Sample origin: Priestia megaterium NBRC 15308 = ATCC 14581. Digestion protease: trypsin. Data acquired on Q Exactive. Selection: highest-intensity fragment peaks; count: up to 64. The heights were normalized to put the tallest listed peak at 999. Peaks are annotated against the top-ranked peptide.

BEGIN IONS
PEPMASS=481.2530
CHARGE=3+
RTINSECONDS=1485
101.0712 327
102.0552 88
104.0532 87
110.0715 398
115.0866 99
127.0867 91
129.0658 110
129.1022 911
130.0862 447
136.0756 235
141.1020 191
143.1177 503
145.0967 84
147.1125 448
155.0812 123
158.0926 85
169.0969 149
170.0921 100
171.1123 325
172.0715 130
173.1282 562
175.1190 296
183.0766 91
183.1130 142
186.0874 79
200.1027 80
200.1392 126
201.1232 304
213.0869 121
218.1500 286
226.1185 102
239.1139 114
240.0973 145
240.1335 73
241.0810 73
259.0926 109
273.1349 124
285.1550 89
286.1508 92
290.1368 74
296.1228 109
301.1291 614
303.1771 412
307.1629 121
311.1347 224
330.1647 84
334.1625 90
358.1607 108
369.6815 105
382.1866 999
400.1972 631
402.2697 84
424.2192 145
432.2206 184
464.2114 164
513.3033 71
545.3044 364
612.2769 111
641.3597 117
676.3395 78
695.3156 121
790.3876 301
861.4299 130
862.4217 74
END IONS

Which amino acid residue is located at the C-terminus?
K, that is, lysine.

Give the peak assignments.
imm(Q) at 101.0712, imm(H) at 110.0715, y1-H2O+ at 129.1022, y1-NH3+ at 130.0862, imm(Y) at 136.0756, y1+ at 147.1125, y2-H2O+ at 200.1392, y2-NH3+ at 201.1232, y2+ at 218.1500, a2+ at 273.1349, b2+ at 301.1291, b3-H2O+ at 382.1866, b3+ at 400.1972, y4+ at 402.2697, y5-NH3+ at 513.3033, b5+ at 612.2769, y6-NH3+ at 641.3597, b6-H2O+ at 695.3156

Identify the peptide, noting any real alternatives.
HYVPDTAQQALAK (confidence 0.99)

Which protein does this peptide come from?
Bacterial capsule synthesis PGA_cap family protein (BG04_5342, A0A0B6AFY5), residues 234 to 246.

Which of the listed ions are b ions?
b2, b3 and b5.

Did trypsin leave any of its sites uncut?
None.

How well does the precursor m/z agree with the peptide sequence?
The theoretical m/z is 481.2527, which gives an error of +0.7 ppm.